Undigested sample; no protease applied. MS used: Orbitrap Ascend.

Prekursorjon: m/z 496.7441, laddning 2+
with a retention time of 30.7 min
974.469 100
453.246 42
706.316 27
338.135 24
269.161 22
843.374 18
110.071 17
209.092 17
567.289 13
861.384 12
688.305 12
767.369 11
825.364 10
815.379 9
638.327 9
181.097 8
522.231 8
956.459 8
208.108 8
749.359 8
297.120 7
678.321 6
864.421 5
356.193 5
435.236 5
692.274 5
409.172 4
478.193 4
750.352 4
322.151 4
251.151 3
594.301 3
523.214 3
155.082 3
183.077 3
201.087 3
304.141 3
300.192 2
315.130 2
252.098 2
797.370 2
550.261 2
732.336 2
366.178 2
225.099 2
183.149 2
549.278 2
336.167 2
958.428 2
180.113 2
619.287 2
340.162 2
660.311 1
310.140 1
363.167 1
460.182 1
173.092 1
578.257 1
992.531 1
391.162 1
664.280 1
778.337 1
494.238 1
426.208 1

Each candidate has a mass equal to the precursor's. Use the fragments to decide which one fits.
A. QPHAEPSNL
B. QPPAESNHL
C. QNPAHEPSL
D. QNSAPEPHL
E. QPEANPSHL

Answer: E
Counting the matched b and y ions gives 4 for A, 4 for B, 3 for C, 3 for D and 8 for E.

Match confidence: 0.99
Assignments:
ion	m/z
y4	453.25
b7-H2O	706.32
b3-NH3	338.14
y2	269.16
b8-H2O	843.37
H immonium	110.07
b2-NH3	209.09
y5	567.29
b8	861.38
y7	767.37
y6	638.33
b5-H2O	522.23
b2-H2O	208.11
y7-H2O	749.36
internal EAN-H2O	297.12
y8	864.42
y3	356.19
y4-H2O	435.24
b4-NH3	409.17
internal PSH	322.15
y2-H2O	251.15
b5-NH3	523.21
internal EA-H2O	183.08
internal EA	201.09
internal PSH-H2O	304.14
internal EAN	315.13
y5-NH3	550.26
internal SH	225.10
y5-H2O	549.28
b6-H2O	619.29
internal EA-CO	173.09